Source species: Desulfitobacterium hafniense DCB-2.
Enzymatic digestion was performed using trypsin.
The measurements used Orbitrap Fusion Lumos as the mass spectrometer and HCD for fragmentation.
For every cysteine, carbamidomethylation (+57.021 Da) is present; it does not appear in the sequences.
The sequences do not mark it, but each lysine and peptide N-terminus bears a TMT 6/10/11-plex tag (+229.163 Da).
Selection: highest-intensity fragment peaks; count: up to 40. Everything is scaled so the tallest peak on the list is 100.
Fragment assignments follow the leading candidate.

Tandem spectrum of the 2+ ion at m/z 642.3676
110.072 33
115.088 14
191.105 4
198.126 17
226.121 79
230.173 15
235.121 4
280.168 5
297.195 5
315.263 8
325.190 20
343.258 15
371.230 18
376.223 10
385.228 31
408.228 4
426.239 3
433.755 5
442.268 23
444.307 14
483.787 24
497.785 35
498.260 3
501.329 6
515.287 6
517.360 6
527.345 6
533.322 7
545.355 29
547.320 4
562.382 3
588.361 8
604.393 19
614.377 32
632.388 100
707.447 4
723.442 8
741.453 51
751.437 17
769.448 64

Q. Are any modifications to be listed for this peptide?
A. No modifications to list.

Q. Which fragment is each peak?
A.
110.07: Imm-H
191.11: y2
198.13: PQ-CO internal
226.12: PQ internal
230.17: intact tag
235.12: HP internal
315.26: a1
325.19: PQV internal
343.26: b1
376.22: b5-H2O++
385.23: b5++
426.24: PQVT internal
433.76: b6++
444.31: b2
497.79: b7++
498.26: y5-NH3
515.29: y5
517.36: a3
527.35: b3-H2O
545.36: b3
547.32: b8++
604.39: a4
614.38: b4-H2O
632.39: b4
741.45: a5
751.44: b5-H2O
769.45: b5

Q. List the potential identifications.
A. LTTSHPQVTA (very high, 99%)

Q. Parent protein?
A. Putative cell wall binding repeat 2-containing protein (Dhaf_4483, B8FWI6), residues 564 to 573.

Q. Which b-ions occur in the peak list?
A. b1, b2, b3, b4, b5, b6, b7 and b8.

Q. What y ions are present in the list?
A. y2 and y5.